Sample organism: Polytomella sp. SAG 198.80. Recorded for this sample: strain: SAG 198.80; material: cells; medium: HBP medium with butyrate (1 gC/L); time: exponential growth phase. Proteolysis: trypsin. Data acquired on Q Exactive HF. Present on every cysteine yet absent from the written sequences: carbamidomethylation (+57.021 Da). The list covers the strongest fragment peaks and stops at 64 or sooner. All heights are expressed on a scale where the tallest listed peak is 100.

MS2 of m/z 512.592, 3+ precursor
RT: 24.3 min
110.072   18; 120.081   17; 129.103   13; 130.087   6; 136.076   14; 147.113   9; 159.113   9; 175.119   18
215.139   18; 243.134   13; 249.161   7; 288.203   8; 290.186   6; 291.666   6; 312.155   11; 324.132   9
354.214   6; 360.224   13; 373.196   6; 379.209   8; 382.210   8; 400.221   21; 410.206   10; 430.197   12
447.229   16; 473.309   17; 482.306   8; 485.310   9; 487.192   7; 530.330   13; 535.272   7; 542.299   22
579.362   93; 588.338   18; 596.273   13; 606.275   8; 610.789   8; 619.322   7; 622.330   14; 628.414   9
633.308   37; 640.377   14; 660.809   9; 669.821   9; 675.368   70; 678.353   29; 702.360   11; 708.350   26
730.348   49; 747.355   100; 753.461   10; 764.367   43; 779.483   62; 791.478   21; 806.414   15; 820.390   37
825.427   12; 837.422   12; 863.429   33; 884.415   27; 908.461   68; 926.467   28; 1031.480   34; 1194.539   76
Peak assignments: y(1) (147.113); y(4) (360.224); y(5) (473.309); y(6) (588.338); y(7) (675.368); y(8) (806.414); y(9) (863.429); b(4) (400.221); b(7) (730.348); y(1)-H2O (129.103); y(1)-NH3 (130.087); b(4)-H2O (382.210); a(7) (702.360)
Ranked matches:
#1 KGVDICGMSDLGGVK (99%)
Chemical formula: C63H110N18O22S2
Calculated mass: 1534.7483 Da
Explained intensity: 21%
Cleavages seen: 8 of 14
From protein: Uncharacterized protein (PPAR00522_LOCUS3456, A0A7S0UNC4)
Residues the ladder does not order: K1-D4, I5-C6, G12-V14